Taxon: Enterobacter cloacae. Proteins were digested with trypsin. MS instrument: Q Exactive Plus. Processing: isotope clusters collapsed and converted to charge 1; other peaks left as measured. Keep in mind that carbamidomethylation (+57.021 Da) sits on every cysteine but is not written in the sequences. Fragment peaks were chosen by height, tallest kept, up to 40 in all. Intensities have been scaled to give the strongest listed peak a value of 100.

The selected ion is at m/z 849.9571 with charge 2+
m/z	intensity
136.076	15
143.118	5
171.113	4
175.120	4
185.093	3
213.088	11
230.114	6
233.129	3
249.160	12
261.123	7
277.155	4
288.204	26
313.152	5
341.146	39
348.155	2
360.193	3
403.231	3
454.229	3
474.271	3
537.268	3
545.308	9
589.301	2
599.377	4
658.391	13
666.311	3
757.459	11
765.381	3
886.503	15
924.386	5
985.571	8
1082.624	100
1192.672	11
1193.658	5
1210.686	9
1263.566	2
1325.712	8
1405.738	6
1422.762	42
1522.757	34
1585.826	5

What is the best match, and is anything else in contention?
{"LYPDQPVEVLAADLR": "99%"}

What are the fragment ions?
136.076 = imm Y, 175.120 = y1, 185.093 = int(PD-CO), 213.088 = int(PD), 233.129 = int(YP-CO), 249.160 = a2, 261.123 = int(YP), 277.155 = b2, 288.204 = y2, 341.146 = int(PDQ), 403.231 = y3, 454.229 = int(QPVE), 474.271 = y4, 537.268 = int(PDQPV), 545.308 = y5, 658.391 = y6, 666.311 = int(PDQPVE), 757.459 = y7, 886.503 = y8, 985.571 = y9, 1082.624 = y10, 1192.672 = y11-H2O, 1193.658 = y11-NH3, 1210.686 = y11, 1325.712 = y12, 1405.738 = y13-NH3, 1422.762 = y13, 1585.826 = y14